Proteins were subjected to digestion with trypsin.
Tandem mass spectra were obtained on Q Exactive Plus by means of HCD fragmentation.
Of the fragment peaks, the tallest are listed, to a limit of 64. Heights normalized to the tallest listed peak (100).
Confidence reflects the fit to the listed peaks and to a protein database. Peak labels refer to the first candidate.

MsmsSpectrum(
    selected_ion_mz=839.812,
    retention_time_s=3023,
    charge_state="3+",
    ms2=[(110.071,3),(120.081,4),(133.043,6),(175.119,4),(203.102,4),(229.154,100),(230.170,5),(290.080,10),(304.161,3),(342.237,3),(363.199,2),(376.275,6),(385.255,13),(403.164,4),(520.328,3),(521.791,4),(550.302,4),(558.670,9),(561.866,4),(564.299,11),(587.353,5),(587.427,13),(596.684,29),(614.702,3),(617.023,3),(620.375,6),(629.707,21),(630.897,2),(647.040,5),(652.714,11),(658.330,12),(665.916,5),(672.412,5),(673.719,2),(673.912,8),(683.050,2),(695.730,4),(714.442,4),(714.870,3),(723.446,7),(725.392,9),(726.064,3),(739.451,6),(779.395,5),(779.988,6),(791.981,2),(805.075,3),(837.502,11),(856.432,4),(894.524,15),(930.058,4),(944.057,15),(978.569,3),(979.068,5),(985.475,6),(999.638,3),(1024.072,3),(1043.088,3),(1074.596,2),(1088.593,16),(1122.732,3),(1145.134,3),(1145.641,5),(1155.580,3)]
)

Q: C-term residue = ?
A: Leucine or isoleucine (L/I).

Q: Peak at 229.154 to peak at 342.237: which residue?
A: The residue matching the gap of 113.083 is leucine or isoleucine (L/I), residue mass 113.084.

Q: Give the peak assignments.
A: y2 (229.154), b15^2+ (1088.593), b12^2+ (894.524), b13^2+ (944.057), b1 (587.427), b11^2+ (837.502), C(+57.02)E internal (290.080), b8^2+ (673.912), b9^2+ (723.446), b10^2+ (779.988), Imm-C(cam) (133.043), cleaved tag (230.170), b16^2+ isotope (1145.641), b6^2+ (561.866), b9-18^2+ (714.442), C(+57.02)EI internal (403.164), Imm-H (110.071), b14^2+ (1024.072), b6 (1122.732), b16^2+ (1145.134), y3 (342.237)

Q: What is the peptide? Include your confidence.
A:
1) (+229.16)-K(+229.16)PPIIDHSVLDNVC(+57.02)EIPL (prob. 0.99)

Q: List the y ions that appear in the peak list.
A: y2 and y3.

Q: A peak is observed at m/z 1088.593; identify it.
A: The annotation at m/z 1088.593 is b15^2+, which stands for the first 15 residues (KPPIIDHSVLDNVCE), charge 2+.

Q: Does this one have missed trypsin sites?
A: No missed cleavages.

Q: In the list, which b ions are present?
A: b1, b6, b8, b9, b10, b11, b12, b13, b14, b15 and b16.